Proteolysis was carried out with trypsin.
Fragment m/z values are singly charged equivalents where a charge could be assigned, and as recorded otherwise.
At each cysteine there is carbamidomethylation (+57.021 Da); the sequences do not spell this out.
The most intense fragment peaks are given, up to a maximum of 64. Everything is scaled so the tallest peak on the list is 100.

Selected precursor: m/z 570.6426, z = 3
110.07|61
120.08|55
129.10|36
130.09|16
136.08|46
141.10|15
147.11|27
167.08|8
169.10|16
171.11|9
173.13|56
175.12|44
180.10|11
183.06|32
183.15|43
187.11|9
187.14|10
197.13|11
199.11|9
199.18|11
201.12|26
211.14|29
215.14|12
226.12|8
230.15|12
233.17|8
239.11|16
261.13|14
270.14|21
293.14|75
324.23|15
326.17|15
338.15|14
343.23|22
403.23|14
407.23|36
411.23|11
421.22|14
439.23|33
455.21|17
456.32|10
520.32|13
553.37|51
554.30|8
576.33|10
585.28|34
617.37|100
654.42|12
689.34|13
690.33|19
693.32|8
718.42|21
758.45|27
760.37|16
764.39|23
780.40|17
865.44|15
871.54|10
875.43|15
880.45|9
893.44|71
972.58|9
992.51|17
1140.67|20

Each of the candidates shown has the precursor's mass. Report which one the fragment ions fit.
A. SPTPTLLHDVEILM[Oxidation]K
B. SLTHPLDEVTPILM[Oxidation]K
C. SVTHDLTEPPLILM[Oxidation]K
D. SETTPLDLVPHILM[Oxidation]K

SLTHPLDEVTPILM[Oxidation]K, candidate B.

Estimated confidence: high, 99%
Marked peaks: 147.11 [y1] | 407.23 [y3] | 520.32 [y4] | 617.37 [y5] | 718.42 [y6] | 201.12 [b2] | 439.23 [b4] | 764.39 [b7] | 893.44 [b8] | 992.51 [b9] | 129.10 [y1-H2O] | 130.09 [y1-NH3] | 230.15 [y2-CH4SO] | 343.23 [y3-CH4SO] | 456.32 [y4-CH4SO] | 553.37 [y5-CH4SO] | 654.42 [y6-CH4SO] | 421.22 [b4-H2O] | 875.43 [b8-H2O] | 173.13 [a2] | 411.23 [a4] | 865.44 [a8] | 324.23 [internal PIL] | 326.17 [internal PLD] | 455.21 [internal PLDE] | 110.07 [Imm-H]